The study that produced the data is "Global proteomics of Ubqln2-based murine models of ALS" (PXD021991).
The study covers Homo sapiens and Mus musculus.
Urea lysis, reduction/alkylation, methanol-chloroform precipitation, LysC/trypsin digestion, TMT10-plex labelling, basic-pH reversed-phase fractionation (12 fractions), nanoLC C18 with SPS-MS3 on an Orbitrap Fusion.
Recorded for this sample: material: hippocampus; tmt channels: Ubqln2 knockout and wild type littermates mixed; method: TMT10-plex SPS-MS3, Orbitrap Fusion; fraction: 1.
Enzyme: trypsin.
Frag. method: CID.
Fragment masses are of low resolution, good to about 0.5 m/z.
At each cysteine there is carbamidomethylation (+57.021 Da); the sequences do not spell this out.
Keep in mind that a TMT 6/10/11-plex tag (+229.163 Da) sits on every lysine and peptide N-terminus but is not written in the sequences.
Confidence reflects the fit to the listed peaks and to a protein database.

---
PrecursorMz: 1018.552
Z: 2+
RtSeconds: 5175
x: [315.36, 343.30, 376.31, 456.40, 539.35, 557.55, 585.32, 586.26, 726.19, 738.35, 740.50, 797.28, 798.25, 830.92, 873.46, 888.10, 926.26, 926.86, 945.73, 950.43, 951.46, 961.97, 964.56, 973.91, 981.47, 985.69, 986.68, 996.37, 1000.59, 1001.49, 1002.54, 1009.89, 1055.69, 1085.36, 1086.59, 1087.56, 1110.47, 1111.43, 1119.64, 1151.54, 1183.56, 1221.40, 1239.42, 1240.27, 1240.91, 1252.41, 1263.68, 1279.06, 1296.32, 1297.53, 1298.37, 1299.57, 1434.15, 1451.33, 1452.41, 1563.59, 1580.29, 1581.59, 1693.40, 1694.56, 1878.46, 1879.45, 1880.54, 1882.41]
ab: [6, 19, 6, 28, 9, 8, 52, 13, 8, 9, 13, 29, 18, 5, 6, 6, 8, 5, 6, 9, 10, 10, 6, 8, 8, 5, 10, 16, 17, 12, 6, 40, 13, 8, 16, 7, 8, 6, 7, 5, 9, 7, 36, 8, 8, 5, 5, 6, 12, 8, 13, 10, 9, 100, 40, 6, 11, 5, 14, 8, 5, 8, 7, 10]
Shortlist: {"LLEPDEEQLSNYK": "99%"}
Molecular formula: C85[13C]8H148N18[15N]2O30 | Calculated monoisotopic mass: 2035.0879 Da
Interpreted peaks:
ion	m/z
b1	343.30
y1	376.31
b2	456.40
y2	539.35
b3	585.32
b3 iso1	586.26
y10(2+)	726.19
y4	740.50
b5	797.28
b5 iso1	798.25
b6	926.26
y6-NH3	964.56
y6	981.47
y7	1110.47
y7 iso1	1111.43
b8	1183.56
y8-H2O	1221.40
y8	1239.42
y8 iso1	1240.27
b9	1296.32
y10	1451.33
y10 iso1	1452.41
y11-NH3	1563.59
y12	1693.40
y12 iso1	1694.56